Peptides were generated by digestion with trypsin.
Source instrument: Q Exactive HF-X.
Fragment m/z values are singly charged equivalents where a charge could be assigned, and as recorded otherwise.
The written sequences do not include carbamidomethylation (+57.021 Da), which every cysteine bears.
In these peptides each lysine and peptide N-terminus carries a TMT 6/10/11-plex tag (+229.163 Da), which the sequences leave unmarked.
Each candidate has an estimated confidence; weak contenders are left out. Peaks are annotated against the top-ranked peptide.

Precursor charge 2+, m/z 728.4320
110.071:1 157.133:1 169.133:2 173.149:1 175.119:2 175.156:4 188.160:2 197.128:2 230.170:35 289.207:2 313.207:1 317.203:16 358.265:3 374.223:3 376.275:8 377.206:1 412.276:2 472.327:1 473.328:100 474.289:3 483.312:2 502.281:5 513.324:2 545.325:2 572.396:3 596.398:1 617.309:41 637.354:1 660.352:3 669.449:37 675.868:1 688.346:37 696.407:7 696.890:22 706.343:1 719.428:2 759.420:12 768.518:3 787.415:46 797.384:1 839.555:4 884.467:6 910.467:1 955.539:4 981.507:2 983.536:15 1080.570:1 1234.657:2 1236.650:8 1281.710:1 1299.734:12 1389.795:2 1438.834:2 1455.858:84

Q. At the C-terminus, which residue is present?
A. That is lysine (K).

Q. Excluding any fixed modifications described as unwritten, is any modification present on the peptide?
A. No, none.

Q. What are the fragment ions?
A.
| m/z | ion |
|---|---|
| 473.328 | y2 |
| 1455.858 | prec |
| 787.415 | b6 |
| 617.309 | b4 |
| 688.346 | b5 |
| 669.449 | y4 |
| 230.170 | intact tag |
| 317.203 | b1 |
| 983.536 | b8 |
| 759.420 | a6 |
| 376.275 | y1 |
| 884.467 | b7 |
| 502.281 | b3 |
| 839.555 | y6 |
| 955.539 | a8 |
| 768.518 | y5 |
| 358.265 | y1-H2O |
| 374.223 | b2 |
| 660.352 | a5 |
| 474.289 | a3 |
| 572.396 | y3 |
| 169.133 | internal VP-CO |
| 719.428 | prec-H2O++ |
| 197.128 | internal VP |
| 289.207 | a1 |

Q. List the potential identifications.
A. SGQDAVPVPK
Assignment confidence: 0.99

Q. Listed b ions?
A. b1, b2, b3, b4, b5, b6, b7 and b8.

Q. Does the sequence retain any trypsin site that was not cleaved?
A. There are none.